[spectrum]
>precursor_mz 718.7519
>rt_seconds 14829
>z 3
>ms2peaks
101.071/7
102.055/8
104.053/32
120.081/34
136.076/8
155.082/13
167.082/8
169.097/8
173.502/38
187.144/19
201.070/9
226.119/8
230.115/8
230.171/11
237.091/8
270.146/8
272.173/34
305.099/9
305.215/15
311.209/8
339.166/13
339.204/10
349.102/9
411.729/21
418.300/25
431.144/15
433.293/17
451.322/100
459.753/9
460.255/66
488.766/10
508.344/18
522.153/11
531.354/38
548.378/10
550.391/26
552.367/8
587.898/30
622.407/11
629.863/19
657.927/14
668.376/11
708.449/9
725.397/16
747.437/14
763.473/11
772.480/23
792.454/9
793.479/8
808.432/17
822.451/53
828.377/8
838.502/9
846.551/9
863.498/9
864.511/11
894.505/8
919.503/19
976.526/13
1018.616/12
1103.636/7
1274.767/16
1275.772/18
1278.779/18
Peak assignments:
  187.144 a2
  226.119 int(PAG)
  270.146 int(TPA)
  305.215 whole tag
  339.204 int(PAGI)
  411.729 y5++
  451.322 y1
  460.255 y6++
  488.766 y7++
  508.344 y2
  668.376 y3
  725.397 y4
  822.451 y5
  863.498 b10-H2O
  919.503 y6
  976.526 y7
Proposed sequence: TLGLGTPAGILLAGPPGC(+57.02)GK(+304.21) - 90%
Mass error: +6.3 ppm | Matched intensity: 36% | Bonds covered: 7 of 19 | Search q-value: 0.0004 | Source protein: Nuclear valosin-containing protein-like (Nvl, Q9DBY8) | Protein's organism: Mus musculus

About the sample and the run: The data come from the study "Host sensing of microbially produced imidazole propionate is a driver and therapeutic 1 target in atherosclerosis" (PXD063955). Species: Mus musculus. The peptides come from proteins digested with trypsin. The mass spectrometer used was Orbitrap Fusion, with HCD as the fragmentation method.